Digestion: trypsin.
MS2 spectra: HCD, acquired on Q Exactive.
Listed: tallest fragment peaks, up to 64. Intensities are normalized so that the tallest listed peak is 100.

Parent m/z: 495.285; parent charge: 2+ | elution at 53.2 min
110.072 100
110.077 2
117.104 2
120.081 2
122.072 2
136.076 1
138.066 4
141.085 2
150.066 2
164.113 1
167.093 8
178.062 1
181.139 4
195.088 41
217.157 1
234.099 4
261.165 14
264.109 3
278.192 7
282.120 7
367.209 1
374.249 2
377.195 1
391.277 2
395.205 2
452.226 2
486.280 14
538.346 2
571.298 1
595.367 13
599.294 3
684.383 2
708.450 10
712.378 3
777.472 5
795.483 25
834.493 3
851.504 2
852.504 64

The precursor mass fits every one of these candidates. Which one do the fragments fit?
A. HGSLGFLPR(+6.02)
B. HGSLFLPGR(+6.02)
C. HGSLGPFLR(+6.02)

Pick A, HGSLGFLPR(+6.02).

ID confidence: 99%
Marked peaks: 110.072 (Imm-H), 120.081 (Imm-F), 164.113 (y(1)-NH3), 167.093 (a(2)), 181.139 (y(1)), 195.088 (b(2)), 261.165 (y(2)-NH3), 264.109 (b(3)-H2O), 278.192 (y(2)), 282.120 (b(3)), 367.209 (a(4)), 374.249 (y(3)-NH3), 377.195 (b(4)-H2O), 391.277 (y(3)), 395.205 (b(4)), 452.226 (b(5)), 486.280 (precursor-H2O^2), 538.346 (y(4)), 571.298 (a(6)), 595.367 (y(5)), 599.294 (b(6)), 684.383 (a(7)), 708.450 (y(6)), 712.378 (b(7)), 777.472 (y(7)-H2O), 795.483 (y(7)), 834.493 (y(8)-H2O), 852.504 (y(8))